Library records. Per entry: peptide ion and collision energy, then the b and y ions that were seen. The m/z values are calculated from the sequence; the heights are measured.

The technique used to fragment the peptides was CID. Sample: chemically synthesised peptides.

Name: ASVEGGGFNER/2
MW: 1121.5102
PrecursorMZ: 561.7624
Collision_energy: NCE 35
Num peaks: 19
175.119 3 y1
258.145 7 b3
304.162 5 y2
368.672 7 y7(2+)
387.187 23 b4
418.204 15 y3
433.194 6 y8(2+)
444.209 6 b5
482.728 71 y9(2+)
501.230 5 b6
526.244 12 y10(2+)
622.294 19 y5
679.316 34 y6
705.320 6 b8
736.337 100 y7
819.363 2 b9
865.380 52 y8
948.406 3 b10
964.448 5 y9

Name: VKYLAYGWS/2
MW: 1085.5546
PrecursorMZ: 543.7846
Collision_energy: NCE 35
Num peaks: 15
228.171 9 b2
292.129 3 y2
349.151 6 y3
391.234 39 b3
491.263 100 b8(2+)
494.250 15 y8(2+)
504.318 73 b4
512.214 58 y4
575.355 97 b5
583.251 48 y5
696.335 21 y6
738.419 39 b6
795.440 6 b7
859.398 27 y7
981.519 21 b8

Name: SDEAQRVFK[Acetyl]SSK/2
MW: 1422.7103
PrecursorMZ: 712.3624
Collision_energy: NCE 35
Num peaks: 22
234.145 3 y2
321.177 12 y3
403.146 1 b4
491.282 12 y4
511.293 1 y8(2+)
531.205 1 b5
546.812 19 y9(2+)
552.278 2 b9(2+)
611.333 100 y10(2+)
638.351 10 y5
639.310 3 b11(2+)
668.846 2 y11(2+)
687.306 9 b6
737.419 5 y6
786.374 10 b7
893.520 5 y7
933.442 21 b8
1021.579 4 y8
1092.616 1 y9
1103.548 28 b9
1190.580 13 b10
1277.612 13 b11

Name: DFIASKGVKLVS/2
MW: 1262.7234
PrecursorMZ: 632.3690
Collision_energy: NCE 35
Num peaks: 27
205.118 4 y2
263.103 49 b2
318.202 4 y3
331.679 6 b6(2+)
360.190 4 b7(2+)
376.187 41 b3
409.261 3 y8(2+)
444.779 11 y9(2+)
446.297 18 y4
447.224 24 b4
473.771 5 b9(2+)
501.321 45 y10(2+)
530.313 44 b10(2+)
534.256 11 b5
545.366 10 y5
574.856 41 y11(2+)
579.848 100 b11(2+)
602.387 25 y6
662.351 5 b6
719.372 16 b7
730.482 11 y7
817.514 29 y8
818.441 46 b8
888.551 46 y9
946.536 24 b9
1001.635 15 y10
1059.620 17 b10

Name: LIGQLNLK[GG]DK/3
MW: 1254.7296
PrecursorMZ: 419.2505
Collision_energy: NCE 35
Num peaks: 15
227.175 12 b2
262.140 7 y2
309.184 2 y4(2+)
366.206 2 y5(2+)
486.777 2 y7(2+)
497.806 3 b8(2+)
504.278 11 y3
515.288 100 y8(2+)
525.340 1 b5
555.319 2 b9(2+)
571.830 13 y9(2+)
617.362 5 y4
639.382 5 b6
731.405 3 y5
844.489 2 y6

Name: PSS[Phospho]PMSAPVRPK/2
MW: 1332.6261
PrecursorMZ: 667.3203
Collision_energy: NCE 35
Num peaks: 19
244.166 6 y2
352.090 13 b3
400.267 6 y3
443.252 3 y8(2+)
449.143 1 b4
491.779 8 y9(2+)
499.335 1 y4
545.741 5 b10(2+)
575.278 21 y10(2+)
580.184 5 b5
594.268 5 b11(2+)
596.388 46 y5
618.794 100 y11(2+)
738.253 3 b7
754.457 24 y7
885.497 1 y8
934.374 2 b9
982.550 28 y9
1090.475 10 b10

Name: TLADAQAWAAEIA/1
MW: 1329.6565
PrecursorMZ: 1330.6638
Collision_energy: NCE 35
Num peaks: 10
600.299 16 b6
660.335 5 y6
671.336 16 b7
857.415 47 b8
859.431 11 y8
928.452 89 b9
930.468 26 y9
999.489 47 b10
1128.532 100 b11
1241.616 79 b12

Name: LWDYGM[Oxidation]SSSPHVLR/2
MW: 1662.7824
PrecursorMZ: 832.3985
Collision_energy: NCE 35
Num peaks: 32
288.203 19 y2
300.171 15 b2
387.271 10 y3
398.227 2 y7(2+)
415.198 29 b3
515.261 4 y9(2+)
524.330 15 y4
543.772 8 y10(2+)
578.261 2 b4
621.383 100 y5
625.303 54 y11(2+)
635.282 8 b5
639.266 8 b11(2+)
682.817 56 y12(2+)
688.801 8 b12(2+)
708.415 44 y6
745.343 10 b13(2+)
775.856 23 y13(2+)
782.318 29 b6
795.447 58 y7
869.350 12 b7
882.479 58 y8
956.382 12 b8
1029.515 19 y9
1043.414 25 b9
1086.536 56 y10
1140.467 4 b10
1249.599 31 y11
1277.526 12 b11
1364.626 35 y12
1376.594 33 b12
1489.678 23 b13

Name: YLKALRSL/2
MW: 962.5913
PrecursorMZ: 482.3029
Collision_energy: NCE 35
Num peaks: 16
219.134 2 y2
277.155 13 b2
344.229 90 y6(2+)
373.240 9 b6(2+)
375.235 10 y3
400.771 15 y7(2+)
405.250 6 b3
416.756 12 b7(2+)
476.287 12 b4
488.319 29 y4
559.356 100 y5
589.371 3 b5
687.451 84 y6
745.472 2 b6
800.535 3 y7
832.504 1 b7

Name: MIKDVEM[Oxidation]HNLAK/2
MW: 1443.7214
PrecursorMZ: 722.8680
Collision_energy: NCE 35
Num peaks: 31
218.150 15 y2
245.132 7 b2
331.234 13 y3
358.686 3 b6(2+)
365.189 5 y6(2+)
373.227 5 b3
432.204 7 b7(2+)
445.277 22 y4
479.245 5 y8(2+)
488.254 32 b4
500.733 5 b8(2+)
536.758 10 y9(2+)
557.755 8 b9(2+)
582.336 27 y5
587.322 33 b5
600.806 100 y10(2+)
614.297 30 b10(2+)
649.815 50 b11(2+)
657.348 40 y11(2+)
716.365 17 b6
729.371 7 y6
858.414 52 y7
863.400 17 b7
957.482 37 y8
1000.459 22 b8
1072.509 93 y9
1114.502 7 b9
1200.604 35 y10
1227.586 23 b10
1298.623 17 b11
1313.688 3 y11

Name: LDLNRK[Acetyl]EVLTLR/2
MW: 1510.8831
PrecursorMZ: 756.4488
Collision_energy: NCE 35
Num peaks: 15
389.251 2 y3
502.335 2 y4
528.830 1 y8(2+)
601.403 9 y5
612.346 2 b5
642.393 100 y10(2+)
699.907 1 y11(2+)
730.446 3 y6
782.452 1 b6
900.551 6 y7
911.495 7 b7
1010.563 3 b8
1123.647 4 b9
1224.695 2 b10
1337.779 5 b11